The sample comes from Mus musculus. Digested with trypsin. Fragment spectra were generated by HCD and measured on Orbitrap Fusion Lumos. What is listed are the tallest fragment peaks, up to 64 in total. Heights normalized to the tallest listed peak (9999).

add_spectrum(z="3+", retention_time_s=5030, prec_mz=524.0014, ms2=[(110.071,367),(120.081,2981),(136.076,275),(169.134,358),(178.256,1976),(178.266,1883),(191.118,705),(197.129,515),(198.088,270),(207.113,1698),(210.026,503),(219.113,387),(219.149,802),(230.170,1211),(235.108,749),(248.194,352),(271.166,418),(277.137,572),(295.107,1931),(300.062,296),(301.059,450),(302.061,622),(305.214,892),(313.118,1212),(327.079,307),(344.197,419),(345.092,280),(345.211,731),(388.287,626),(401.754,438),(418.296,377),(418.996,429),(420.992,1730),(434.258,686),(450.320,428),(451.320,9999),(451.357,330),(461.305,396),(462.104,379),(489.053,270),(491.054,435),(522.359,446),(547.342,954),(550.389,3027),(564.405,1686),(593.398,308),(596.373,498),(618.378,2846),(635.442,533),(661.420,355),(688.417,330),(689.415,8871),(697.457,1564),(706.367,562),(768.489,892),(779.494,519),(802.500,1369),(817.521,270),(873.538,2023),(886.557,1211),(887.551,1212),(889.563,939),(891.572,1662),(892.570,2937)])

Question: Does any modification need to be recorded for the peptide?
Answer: Yes. Present: a TMTpro tag on the N-terminus and a TMTpro tag on K9.

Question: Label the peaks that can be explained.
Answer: 451.320: y1, 550.389: y2, 697.457: y3, 768.489: y4, 434.258: b1, 547.342: b2, 618.378: b3, 689.415: b4, 802.500: b5, 873.538: b6, 661.420: a4, 191.118: int. AF-CO, 219.113: int. AF, 120.081: Imm-F, 305.214: whole tag

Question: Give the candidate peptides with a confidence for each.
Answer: [TMTpro]-ELAAIAFVK[TMTpro]
Probability: 99%

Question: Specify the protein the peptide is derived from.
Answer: FHF complex subunit HOOK interacting protein 2A (Fhip2a, Q8CDM8), residues 749 to 757 (other genes whose proteins hold it: 1).

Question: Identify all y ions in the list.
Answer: y1, y2, y3 and y4.